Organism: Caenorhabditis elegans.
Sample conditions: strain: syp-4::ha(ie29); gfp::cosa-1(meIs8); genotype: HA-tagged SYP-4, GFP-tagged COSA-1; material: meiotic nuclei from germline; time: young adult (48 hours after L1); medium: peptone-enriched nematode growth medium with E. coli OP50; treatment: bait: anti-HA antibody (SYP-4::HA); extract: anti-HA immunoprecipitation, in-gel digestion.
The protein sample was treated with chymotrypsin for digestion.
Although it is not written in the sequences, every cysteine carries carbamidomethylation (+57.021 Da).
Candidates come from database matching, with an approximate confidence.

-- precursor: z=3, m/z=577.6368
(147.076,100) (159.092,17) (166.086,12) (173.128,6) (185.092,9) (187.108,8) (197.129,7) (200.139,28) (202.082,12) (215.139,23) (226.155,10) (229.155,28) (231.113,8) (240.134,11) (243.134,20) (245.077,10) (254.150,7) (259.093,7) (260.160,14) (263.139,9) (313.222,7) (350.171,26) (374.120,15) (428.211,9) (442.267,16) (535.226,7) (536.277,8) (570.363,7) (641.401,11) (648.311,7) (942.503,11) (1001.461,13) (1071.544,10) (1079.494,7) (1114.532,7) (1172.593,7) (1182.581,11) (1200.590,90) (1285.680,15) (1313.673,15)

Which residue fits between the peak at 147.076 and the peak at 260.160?
The interval measures 113.084 and matches leucine or isoleucine (L/I), residue mass 113.084.

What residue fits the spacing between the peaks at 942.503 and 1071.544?
Observed 129.041, residue mass 129.043, matched to glutamate (E).

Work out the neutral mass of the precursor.
Neutral mass: 1729.889 Da; formula: (m/z − 1.00728) × 3.

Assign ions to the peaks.
147.076 (y1) | 159.092 (imm(W)) | 200.139 (b2) | 243.134 (y2-NH3) | 245.077 (internal DE) | 259.093 (internal EE) | 260.160 (y2) | 313.222 (b3) | 374.120 (internal DEE) | 442.267 (b4) | 536.277 (b9++) | 570.363 (b5) | 641.401 (b6) | 942.503 (b8) | 1071.544 (b9) | 1172.593 (a10) | 1182.581 (b10-H2O) | 1200.590 (b10) | 1285.680 (a11) | 1313.673 (b11)

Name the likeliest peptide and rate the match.
AKIEKAWDEEIASIQ
P(correct): 99%
Competing matches: none

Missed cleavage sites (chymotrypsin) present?
1, namely after W7.

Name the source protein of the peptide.
NADH dehydrogenase [ubiquinone] 1 beta subcomplex subunit 9 (C16A3.5, Q18036), residues 137 to 151.

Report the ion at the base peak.
m/z 147.076 is identified as y1, representing the last residue (Q), charge 1+.